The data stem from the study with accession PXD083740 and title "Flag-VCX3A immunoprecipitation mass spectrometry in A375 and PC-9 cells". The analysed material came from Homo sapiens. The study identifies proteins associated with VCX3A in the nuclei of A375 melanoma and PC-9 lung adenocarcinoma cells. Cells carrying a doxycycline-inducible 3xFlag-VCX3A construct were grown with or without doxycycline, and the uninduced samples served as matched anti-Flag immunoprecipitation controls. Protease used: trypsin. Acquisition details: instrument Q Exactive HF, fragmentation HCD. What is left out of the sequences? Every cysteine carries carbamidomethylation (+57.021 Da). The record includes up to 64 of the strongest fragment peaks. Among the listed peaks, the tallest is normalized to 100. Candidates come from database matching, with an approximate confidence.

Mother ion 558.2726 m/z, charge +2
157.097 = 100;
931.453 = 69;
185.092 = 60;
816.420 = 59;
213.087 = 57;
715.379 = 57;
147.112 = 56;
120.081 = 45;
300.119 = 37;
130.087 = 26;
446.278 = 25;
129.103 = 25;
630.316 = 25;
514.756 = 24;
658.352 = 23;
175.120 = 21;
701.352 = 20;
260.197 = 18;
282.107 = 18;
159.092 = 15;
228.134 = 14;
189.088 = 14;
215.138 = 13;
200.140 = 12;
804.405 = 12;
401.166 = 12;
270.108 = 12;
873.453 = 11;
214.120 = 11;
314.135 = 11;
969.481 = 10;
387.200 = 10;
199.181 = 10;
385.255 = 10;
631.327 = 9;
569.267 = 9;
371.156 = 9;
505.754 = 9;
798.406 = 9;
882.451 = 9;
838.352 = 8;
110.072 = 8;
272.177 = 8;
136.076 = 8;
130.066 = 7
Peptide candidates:
#1 SPDTGPDWLK - 99%
Modifications: none
Molecular formula: C50H74N12O17
Cleavages seen: 8 of 9
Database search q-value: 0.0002
Protein: Histone-lysine N-methyltransferase 2D (KMT2D, O14686)
Measured neutral mass: 1114.531 Da
Fragment assignments:
129.103 → y1-H2O
130.087 → y1-NH3
147.112 → y1
157.097 → a2
159.092 → immonium W
185.092 → b2
213.087 → internal-PD
260.197 → y2
270.108 → internal-GPD
282.107 → b3-H2O
300.119 → b3
314.135 → internal-PDT
371.156 → internal-PDTG
401.166 → b4
446.278 → y3
505.754 → y9-H2O²⁺
514.756 → y9²⁺
658.352 → y5
715.379 → y6
798.406 → y7-H2O
816.420 → y7
931.453 → y8